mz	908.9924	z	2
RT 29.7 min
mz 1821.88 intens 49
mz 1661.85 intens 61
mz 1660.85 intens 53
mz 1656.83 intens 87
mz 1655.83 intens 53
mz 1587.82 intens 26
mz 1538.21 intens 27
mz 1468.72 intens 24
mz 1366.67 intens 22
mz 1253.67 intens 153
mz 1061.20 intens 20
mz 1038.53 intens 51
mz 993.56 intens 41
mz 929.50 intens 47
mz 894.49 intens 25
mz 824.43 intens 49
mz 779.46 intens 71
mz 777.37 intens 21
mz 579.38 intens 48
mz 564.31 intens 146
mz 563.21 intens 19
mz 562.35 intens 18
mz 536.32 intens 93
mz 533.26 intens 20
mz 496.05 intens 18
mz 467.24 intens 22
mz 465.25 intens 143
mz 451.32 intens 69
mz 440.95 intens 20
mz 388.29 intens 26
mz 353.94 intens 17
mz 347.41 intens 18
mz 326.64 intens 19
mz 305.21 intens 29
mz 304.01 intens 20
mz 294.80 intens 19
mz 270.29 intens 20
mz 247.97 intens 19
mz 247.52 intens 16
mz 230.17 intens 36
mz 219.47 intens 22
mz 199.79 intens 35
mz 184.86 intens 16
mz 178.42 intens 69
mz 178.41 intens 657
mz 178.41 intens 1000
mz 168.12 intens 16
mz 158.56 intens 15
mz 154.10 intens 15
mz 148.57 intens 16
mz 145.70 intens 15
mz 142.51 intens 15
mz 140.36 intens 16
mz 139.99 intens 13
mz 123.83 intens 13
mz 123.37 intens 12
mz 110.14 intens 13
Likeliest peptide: [+304.2071]-C[+57.0215]VPYVDAEQK[+304.2071] (0.99)
Mods: a TMTpro tag on the N-terminus, carbamidomethylation on C1 and a TMTpro tag on K10
Chemical formula: C68[13C]14H131N15[15N]4O24S
Intensity explained: 26%
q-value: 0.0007
From protein: Disintegrin and metalloproteinase domain-containing protein 17 (ADAM17, P78536)
Taxon: Homo sapiens
Measured neutral mass: 1815.970 Da
Labelled peaks: 1253.67 -> y8 | 564.31 -> b2 | 465.25 -> b1 | 536.32 -> a2 | 779.46 -> y4 | 451.32 -> y1 | 1038.53 -> b6 | 824.43 -> b4 | 579.38 -> y2 | 993.56 -> y6 | 305.21 -> intact tag | 894.49 -> y5 | 1366.67 -> b9 | 562.35 -> y2-NH3

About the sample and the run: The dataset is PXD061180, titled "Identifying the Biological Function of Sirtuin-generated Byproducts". The sample under study is from Homo sapiens. Conditions of this sample: strain: HCT116; material: cell lysate; extract: soluble fraction after 48-58 °C heat gradient; multiplexed treatments: water control, O-acetyl-ADP-ribose, ADP-ribose, nicotinamide, NAD, AMP (1 mM each). The digesting enzyme was trypsin. Instrument = Orbitrap Fusion Lumos; fragmentation = HCD.